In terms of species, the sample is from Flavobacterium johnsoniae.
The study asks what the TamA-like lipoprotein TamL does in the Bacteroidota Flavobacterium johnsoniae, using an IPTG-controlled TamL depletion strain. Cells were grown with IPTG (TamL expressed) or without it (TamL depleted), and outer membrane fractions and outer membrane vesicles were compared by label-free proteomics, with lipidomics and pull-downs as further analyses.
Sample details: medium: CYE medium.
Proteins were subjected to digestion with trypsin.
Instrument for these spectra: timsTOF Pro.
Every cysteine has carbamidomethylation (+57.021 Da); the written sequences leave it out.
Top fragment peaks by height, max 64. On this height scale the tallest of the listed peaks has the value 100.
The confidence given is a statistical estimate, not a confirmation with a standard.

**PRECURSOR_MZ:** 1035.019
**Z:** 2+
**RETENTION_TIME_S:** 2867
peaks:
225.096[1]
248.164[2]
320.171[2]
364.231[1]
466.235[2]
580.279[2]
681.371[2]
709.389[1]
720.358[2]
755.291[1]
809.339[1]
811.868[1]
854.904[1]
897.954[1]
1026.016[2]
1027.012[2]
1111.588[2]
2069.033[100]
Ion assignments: 248.164 -> y2, 709.389 -> y6, 1111.588 -> y10, 225.096 -> b2, 466.235 -> b4, 580.279 -> b5, 854.904 -> b15(2+), 320.171 -> b3-H2O, 1026.016 -> prec-H2O(2+)
Match: HSLQNYTNTSTIQYGLTK [0.90]
Calculated monoisotopic mass: 2068.0225 Da
Intensity explained: 11%
Bonds covered: 7 of 17
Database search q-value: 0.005
Order not fixed by the main ion series: H1-S2, L3-Q4, Y6-N8, T9-I12, Q13-G15, T17-K18